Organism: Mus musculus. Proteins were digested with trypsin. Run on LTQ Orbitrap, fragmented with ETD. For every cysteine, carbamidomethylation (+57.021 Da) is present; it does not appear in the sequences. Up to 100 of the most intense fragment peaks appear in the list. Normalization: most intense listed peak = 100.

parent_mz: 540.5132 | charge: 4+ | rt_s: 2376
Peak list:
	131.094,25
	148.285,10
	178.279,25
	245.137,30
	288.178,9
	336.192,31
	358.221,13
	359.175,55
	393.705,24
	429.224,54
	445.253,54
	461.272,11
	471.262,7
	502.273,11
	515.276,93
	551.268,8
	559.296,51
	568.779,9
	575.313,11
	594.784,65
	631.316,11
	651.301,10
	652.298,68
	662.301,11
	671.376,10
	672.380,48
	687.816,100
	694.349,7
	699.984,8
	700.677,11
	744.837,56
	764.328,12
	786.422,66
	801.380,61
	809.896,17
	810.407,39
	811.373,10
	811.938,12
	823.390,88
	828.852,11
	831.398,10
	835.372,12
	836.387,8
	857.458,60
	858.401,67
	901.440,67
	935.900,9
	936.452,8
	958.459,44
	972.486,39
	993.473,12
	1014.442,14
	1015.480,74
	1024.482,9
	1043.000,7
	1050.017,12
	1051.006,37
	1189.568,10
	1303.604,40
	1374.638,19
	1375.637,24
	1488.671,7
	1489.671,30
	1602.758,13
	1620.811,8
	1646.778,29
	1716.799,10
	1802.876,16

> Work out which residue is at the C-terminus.
K (lysine).

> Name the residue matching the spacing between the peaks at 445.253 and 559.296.
The difference is 114.043, which corresponds to asparagine (N), residue mass 114.043.

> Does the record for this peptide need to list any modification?
Yes, namely oxidation on M1 and oxidation on M8.

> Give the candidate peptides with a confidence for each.
M[Oxidation]PPRRDAM[Oxidation]PSDANLNSINK
ID confidence: 99%

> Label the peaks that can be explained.
z1 = 131.094; z2 = 245.137; c5++ = 336.192; z3 = 358.221; c3 = 359.175; c6++ = 393.705; c7++ = 429.224; z4 = 445.253; y4 = 461.272; c4 = 515.276; c9++ = 551.268; z5 = 559.296; y5 = 575.313; c10++ = 594.784; c11++ = 652.298; c5 = 671.376; z6 = 672.380; c12++ = 687.816; c13++ = 744.837; z7 = 786.422; c14++ = 801.380; z15++ = 823.390; z8 = 857.458; c15++ = 858.401; z16++ = 901.440; c17++ = 958.459; z9 = 972.486; c18++ = 1015.480; c13 = 1488.671; z14 = 1489.671; z15+H = 1646.778; z16+H = 1802.876

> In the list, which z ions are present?
z1, z2, z3, z4, z5, z6, z7, z8, z9, z14, z15 and z16.

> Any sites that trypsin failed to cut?
2, on the C-terminal side of R4 and R5.